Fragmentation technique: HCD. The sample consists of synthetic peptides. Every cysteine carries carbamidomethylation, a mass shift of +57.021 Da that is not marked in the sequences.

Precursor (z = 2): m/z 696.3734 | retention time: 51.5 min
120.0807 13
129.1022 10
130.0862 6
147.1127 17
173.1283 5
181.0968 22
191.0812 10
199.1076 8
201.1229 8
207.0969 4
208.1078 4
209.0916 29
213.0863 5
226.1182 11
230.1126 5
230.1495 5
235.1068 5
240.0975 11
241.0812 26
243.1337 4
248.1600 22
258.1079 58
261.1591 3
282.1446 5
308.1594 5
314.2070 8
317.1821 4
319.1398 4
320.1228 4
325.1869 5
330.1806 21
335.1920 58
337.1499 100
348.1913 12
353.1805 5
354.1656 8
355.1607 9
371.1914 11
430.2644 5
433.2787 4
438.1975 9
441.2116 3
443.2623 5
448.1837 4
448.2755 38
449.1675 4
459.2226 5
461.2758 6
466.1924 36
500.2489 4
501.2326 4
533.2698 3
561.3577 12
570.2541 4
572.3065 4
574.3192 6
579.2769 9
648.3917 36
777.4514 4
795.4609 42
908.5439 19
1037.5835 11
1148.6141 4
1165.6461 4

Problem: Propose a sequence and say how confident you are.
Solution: EPQELFSILSTK
Assignment confidence: 0.99
Could also be: none close

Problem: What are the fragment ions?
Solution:
120.08 immonium F
129.10 y1-H2O
130.09 y1-NH3
147.11 y1
173.13 int(SI-CO)
199.11 a2
201.12 int(SI)
209.09 b2-H2O
226.12 int(PQ)
230.11 int(QE-CO)
230.15 y2-H2O
235.11 int(FS)
240.10 int(QE-H2O)
243.13 int(EL)
248.16 y2
258.11 int(QE)
261.16 int(LF)
314.21 int(SIL)
317.18 y3-H2O
330.18 int(LFS-H2O)
335.19 y3
337.15 b3-H2O
348.19 int(LFS)
353.18 int(QEL-H2O)
355.16 b3
371.19 int(QEL)
430.26 y4-H2O
448.28 y4
461.28 int(LFSI)
466.19 b4-H2O
561.36 y5
574.32 y10-H2O^2
579.28 b5-H2O
648.39 y6
777.45 y7-H2O
795.46 y7
908.54 y8
1037.58 y9
1148.61 y10-NH3
1165.65 y10

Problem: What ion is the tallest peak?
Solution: m/z 337.1499 represents b3-H2O, namely the first 3 residues (EPQ), charge 1+ after loss of water.

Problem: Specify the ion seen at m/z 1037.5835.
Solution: mz=1037.5835; ion=y9; description=the last 9 residues (ELFSILSTK), charge 1+

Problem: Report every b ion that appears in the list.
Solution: b3.

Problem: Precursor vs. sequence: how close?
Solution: A theoretical m/z of 696.3745 puts the error at -1.5 ppm.